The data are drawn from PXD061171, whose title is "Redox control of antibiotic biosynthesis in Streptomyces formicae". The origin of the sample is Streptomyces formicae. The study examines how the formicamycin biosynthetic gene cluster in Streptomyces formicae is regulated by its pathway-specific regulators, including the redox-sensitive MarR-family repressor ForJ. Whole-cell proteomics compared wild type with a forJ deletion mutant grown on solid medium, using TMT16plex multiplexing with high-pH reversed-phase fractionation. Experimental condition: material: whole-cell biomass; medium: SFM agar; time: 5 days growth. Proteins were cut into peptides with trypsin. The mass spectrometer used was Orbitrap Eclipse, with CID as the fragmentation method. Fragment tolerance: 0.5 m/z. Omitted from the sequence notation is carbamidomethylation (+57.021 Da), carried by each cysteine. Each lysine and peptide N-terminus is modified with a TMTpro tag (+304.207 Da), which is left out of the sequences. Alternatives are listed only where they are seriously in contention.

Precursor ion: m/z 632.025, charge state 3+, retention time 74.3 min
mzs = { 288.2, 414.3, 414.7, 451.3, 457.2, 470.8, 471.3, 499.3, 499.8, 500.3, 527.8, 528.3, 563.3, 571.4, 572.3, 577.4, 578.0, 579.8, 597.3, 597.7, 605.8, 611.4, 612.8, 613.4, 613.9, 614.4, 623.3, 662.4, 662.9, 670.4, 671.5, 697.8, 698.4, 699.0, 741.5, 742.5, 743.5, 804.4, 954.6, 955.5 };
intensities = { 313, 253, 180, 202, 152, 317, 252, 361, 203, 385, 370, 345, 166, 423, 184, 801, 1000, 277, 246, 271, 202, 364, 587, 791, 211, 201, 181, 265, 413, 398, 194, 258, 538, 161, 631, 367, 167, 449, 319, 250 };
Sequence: WHAAGLGGVAVAPDLR, 0.99
Mods: only the fixed ones | Elemental formula: C80[13C]7H137N23[15N]2O22 | Calculated monoisotopic mass: 1893.0546 Da | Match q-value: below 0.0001 | Species: Streptomyces formicae | Order taken from the database: W1-A4, P13-D14, L15-R16
Identified fragments: {"y2": 288.2, "y4": 500.3, "y5": 571.4, "y6": 670.4, "y7": 741.5, "y10": 954.6, "y12++": 563.3, "b5++": 414.3, "b6++": 470.8, "b7++": 499.3, "b8++": 527.8, "b9++": 577.4, "b10++": 612.8, "b11++": 662.4, "b12++": 697.8, "b14++": 804.4, "y5 13C": 572.3, "y7 13C": 742.5}